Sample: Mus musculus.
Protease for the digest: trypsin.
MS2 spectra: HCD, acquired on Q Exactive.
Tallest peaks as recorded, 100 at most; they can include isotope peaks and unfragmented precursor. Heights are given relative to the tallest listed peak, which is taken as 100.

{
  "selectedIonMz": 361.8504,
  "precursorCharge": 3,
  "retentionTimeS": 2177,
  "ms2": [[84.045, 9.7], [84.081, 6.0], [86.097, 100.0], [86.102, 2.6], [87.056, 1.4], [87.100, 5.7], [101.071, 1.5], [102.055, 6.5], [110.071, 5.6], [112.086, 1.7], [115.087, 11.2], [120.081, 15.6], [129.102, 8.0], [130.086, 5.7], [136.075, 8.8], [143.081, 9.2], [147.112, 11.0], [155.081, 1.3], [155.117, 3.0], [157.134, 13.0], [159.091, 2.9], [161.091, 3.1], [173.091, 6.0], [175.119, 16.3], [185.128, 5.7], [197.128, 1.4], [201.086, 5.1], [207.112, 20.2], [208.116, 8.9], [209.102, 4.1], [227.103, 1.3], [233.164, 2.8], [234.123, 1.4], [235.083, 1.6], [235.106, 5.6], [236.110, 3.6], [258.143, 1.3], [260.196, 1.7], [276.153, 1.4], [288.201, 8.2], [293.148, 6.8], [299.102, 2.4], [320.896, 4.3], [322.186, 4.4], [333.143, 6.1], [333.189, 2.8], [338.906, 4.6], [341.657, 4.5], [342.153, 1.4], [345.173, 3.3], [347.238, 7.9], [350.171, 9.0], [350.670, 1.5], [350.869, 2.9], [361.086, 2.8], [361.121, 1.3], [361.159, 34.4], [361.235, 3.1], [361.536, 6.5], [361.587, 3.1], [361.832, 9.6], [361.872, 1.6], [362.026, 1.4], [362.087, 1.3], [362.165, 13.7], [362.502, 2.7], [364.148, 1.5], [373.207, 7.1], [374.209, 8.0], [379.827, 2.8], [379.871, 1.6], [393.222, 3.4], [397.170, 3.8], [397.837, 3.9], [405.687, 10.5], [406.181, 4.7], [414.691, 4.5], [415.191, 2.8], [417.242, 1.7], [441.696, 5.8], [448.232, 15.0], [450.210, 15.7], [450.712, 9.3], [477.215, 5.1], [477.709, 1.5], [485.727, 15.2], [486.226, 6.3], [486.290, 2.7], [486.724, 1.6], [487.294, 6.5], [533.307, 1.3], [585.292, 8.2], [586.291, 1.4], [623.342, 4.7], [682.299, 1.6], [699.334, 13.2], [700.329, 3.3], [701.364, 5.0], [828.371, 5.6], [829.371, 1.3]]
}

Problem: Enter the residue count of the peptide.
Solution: 9 amino acid residues.

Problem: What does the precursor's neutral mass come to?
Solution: Applying (m/z − 1.00728) × 3 yields 1082.529 Da.

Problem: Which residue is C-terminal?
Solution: Residue: arginine (R).

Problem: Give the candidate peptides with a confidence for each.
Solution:
1. LAAENHC[+57.0215]LR (0.99)

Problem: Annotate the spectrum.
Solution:
- 175.12: y1 +R
- 288.20: y2 +L
- 448.23: y3 +C[+57.0215]
- 585.29: y4 +H
- 293.15: y4++
- 699.33: y5 +N
- 350.17: y5++
- 828.37: y6 +E
- 414.69: y6++
- 450.21: y7++ +A
- 485.73: y8++ +A
- 185.13: b2 +LA
- 682.30: y5-NH3
- 341.66: y5-NH3++
- 405.69: y6-H2O++
- 406.18: y6-NH3++
- 441.70: y7-NH3++
- 477.22: y8-NH3++
- 157.13: a2
- 115.09: AA-CO internal
- 143.08: AA internal
- 173.09: AE-CO internal
- 201.09: AE internal
- 84.05: E-H2O immonium
- 86.10: L/I immonium
- 87.06: N immonium
- 102.06: E immonium
- 110.07: H immonium
- 112.09: R-NH3 immonium
- 87.10: L/I immonium isotope
- 350.67: y5++ isotope
- 415.19: y6++ isotope
- 450.71: y7++ isotope
- 486.23: y8++ isotope
- 486.72: y8++ 2nd isotope
- 586.29: y4 isotope
- 829.37: y6 isotope

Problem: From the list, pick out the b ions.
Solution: b2.

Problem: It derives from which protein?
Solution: Adenylate cyclase type 5 (Adcy5, P84309), residues 505 to 513; the same sequence is also encoded elsewhere (other genes: 1).

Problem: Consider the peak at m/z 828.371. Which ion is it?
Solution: m/z 828.371 is y6: the last 6 residues (ENHCLR), charge 1+.

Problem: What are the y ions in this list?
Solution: y1, y2, y3, y4, y5, y6, y7 and y8.